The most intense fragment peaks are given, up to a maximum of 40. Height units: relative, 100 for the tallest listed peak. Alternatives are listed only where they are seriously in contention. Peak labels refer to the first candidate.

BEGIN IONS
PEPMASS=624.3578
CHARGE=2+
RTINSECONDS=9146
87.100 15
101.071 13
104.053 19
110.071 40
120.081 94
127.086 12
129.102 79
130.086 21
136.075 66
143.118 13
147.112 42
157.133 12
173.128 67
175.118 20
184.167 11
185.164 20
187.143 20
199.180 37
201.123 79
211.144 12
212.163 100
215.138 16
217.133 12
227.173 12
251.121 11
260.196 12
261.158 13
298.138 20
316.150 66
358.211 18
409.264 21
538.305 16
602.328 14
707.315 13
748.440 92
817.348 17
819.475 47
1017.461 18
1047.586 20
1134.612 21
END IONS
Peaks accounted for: {"147.112": "y1 +K", "260.196": "y2 +I", "538.305": "y4 +FM", "748.440": "y6 +PL", "819.475": "y7 +A", "1047.586": "y9 +DI", "1134.612": "y10 +S", "201.123": "b2 +IS", "316.150": "b3 +D", "129.102": "y1-H2O", "130.086": "y1-NH3", "298.138": "b3-H2O", "173.128": "a2", "211.144": "internal PL", "261.158": "internal LF", "358.211": "internal PLF", "104.053": "M immonium", "120.081": "F immonium"}
Likeliest peptide: ISDIAPLFMIK
Conf.: secure
Calculated mass: 1246.6995 Da | Precursor error: +1.2 ppm | Intensity explained: 59% | Protein match: Lariat debranching enzyme (DBR1, P24309) | Position in protein: 160-170 | Species: Saccharomyces cerevisiae | Measured neutral mass: 1246.701 Da | Order not fixed by the main ion series: P6-L7, F8-M9

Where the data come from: The sample originates from Saccharomyces cerevisiae. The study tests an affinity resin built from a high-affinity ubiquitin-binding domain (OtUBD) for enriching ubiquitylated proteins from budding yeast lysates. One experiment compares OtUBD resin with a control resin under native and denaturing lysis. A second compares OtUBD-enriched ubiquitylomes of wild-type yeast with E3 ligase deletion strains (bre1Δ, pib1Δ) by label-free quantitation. The proteins underwent trypsin digestion. The measurements were made on Q Exactive.